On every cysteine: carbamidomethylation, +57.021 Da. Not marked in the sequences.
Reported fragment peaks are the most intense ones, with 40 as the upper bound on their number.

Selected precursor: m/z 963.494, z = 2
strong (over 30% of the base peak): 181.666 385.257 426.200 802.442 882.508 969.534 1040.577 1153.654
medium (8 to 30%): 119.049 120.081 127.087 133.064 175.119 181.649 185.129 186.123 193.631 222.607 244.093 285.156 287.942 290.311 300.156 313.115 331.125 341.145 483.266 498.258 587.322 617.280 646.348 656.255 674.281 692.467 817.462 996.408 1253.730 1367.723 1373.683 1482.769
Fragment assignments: y1 175.119 | y3 385.257 | y5 587.322 | y8 882.508 | y9 969.534 | y10 1040.577 | y11 1153.654 | y14 1482.769 | b2 244.093 | b3 331.125 | b3-H2O 313.115 | b4-H2O 426.200 | b6-H2O 656.255 | int. LA 185.129 | int. PVVSD 498.258
Potential peptides: {"ENSIDDVLASPVVSDPLR": 0.99}
PTMs: none
Share of listed intensity explained: 59%
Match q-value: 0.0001
Measured neutral mass: 1924.973 Da
Stretches of unproven order: E1-N2, D5-V7, P11-V13, S14-D15, P16-L17

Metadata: Sample origin: Mycobacterium tuberculosis H37Rv. Protein digestion was performed with trypsin. The mass spectrometer was Orbitrap Eclipse.